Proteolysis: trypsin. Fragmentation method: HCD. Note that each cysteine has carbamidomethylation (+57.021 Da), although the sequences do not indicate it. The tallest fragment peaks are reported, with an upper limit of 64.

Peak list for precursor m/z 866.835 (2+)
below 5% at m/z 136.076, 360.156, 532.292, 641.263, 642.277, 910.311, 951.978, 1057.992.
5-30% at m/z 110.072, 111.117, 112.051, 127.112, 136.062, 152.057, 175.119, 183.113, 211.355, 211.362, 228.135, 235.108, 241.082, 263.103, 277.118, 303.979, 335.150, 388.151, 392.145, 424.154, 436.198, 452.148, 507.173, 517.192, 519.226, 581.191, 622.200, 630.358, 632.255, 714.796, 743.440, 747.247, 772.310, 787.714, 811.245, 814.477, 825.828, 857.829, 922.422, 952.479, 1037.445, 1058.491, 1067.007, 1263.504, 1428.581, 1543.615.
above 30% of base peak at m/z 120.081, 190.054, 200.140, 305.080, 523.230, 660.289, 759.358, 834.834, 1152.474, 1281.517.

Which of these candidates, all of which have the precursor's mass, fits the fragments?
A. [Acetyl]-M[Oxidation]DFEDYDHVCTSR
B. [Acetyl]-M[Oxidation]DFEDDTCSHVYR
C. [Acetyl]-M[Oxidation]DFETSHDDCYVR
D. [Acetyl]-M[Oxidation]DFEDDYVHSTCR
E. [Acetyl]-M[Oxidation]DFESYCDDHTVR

[Acetyl]-M[Oxidation]DFEDDYVHSTCR, option D. How many b and y ions match? 16 for A, 16 for B, 12 for C, 21 for D and 12 for E.

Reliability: high
Peak identities: y(1) at 175.119, y(2) at 335.150, y(3) at 436.198, y(4) at 523.230, y(5) at 660.289, y(6) at 759.358, y(7) at 922.422, y(8) at 1037.445, y(8)++ at 519.226, y(9) at 1152.474, y(10) at 1281.517, y(10)++ at 641.263, y(11) at 1428.581, y(11)++ at 714.796, y(12) at 1543.615, y(12)++ at 772.310, b(1) at 190.054, b(2) at 305.080, b(3) at 452.148, b(4) at 581.191, b(6) at 811.245, y(5)-H2O at 642.277, y(10)-H2O at 1263.504, y(10)-H2O++ at 632.255, b(2)-CH4SO at 241.082, b(3)-CH4SO at 388.151, b(4)-CH4SO at 517.192, b(6)-CH4SO at 747.247, b(7)-CH4SO at 910.311, a(3) at 424.154, p-CH4SO++ at 834.834, p-H2O++ at 857.829, int. DF-CO at 235.108, int. DF at 263.103, int. FE at 277.118, int. DFE at 392.145, int. DFED at 507.173, Imm-H at 110.072, Imm-F at 120.081, Imm-Y at 136.076